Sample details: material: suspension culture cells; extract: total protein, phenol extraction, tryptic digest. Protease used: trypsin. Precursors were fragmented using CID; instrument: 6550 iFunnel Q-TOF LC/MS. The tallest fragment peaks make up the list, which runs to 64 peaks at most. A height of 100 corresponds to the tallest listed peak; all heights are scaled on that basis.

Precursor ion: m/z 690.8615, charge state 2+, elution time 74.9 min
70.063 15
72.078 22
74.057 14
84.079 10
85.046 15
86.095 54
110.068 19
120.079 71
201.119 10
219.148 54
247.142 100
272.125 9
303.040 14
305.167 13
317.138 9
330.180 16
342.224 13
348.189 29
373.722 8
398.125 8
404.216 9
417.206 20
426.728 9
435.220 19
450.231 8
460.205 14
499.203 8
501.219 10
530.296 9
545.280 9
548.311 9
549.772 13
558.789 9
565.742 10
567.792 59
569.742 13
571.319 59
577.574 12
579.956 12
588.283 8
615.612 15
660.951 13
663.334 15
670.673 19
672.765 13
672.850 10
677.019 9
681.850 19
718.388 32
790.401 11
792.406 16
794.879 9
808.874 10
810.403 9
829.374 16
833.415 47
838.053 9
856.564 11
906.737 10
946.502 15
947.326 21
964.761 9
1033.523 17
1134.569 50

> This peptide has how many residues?
It has 12 residues.

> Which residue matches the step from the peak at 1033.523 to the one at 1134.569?
The separation is 101.046, consistent with threonine (T) at residue mass 101.048.

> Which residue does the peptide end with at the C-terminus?
Arginine, written R.

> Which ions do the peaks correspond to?
y5 571.32 | y6 +F 718.39 | y7 +D 833.42 | y7++ 417.21 | y8 +L 946.50 | y9 +S 1033.52 | y10 +T 1134.57 | y10++ 567.79 | b2 +FV 247.14 | b3 +T 348.19 | b4 +S 435.22 | b5 +L 548.31 | b6 +D 663.33 | b7 +F 810.40 | y10-H2O++ 558.79 | b3-H2O 330.18 | b5-H2O 530.30 | b7-H2O 792.41 | a2 219.15 | precursor-H2O++ 681.85 | immonium P 70.06 | immonium V 72.08 | immonium L/I 86.10 | immonium F 120.08

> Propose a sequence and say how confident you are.
FVTSLDFPLADR
Confidence: almost certain, 99%

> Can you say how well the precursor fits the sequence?
Error 0.0 ppm vs. calculated m/z 690.8615.

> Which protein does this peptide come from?
Serine hydroxymethyltransferase (L484_004124, W9SNS7, Morus notabilis), residues 486 to 497.

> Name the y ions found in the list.
y5, y6, y7, y8, y9 and y10.

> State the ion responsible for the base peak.
m/z 247.142 is b2: the first 2 residues (FV), charge 1+.